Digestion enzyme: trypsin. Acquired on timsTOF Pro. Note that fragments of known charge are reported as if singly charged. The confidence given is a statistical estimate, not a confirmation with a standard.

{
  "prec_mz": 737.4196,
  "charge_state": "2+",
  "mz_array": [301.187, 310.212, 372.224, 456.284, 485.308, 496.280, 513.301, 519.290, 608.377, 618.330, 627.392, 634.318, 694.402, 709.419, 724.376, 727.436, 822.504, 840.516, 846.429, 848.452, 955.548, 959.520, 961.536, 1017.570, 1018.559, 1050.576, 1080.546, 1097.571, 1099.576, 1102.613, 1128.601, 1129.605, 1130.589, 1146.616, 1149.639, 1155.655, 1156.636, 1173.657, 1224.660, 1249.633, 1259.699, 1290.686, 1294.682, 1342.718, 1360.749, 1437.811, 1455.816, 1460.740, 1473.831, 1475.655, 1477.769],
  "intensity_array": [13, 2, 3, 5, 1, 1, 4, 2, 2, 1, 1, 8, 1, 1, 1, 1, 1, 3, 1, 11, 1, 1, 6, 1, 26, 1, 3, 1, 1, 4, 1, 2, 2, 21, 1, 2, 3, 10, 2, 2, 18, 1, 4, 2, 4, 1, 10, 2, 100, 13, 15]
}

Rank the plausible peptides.
LTIQGLK[hydroxyisobutyryl]DFAPGK
Estimated confidence: fairly high

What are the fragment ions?
301.187  y3
310.212  b3-H2O
372.224  y4
456.284  b4
485.308  a5
496.280  b5-NH3
513.301  b5
519.290  y5
608.377  b6-H2O
634.318  y6
822.504  b7-H2O
840.516  b7
848.452  y7
955.548  b8
961.536  y8
1018.559  y9
1102.613  b9
1128.601  y10-H2O
1129.605  y10-H2O isotope
1146.616  y10
1156.636  b10-NH3
1173.657  b10
1259.699  y11
1360.749  y12
1473.831  precursor

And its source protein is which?
Aconitate hydratase, mitochondrial (Aco2, Q99KI0), residues 724 to 736.

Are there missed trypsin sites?
Zero missed sites.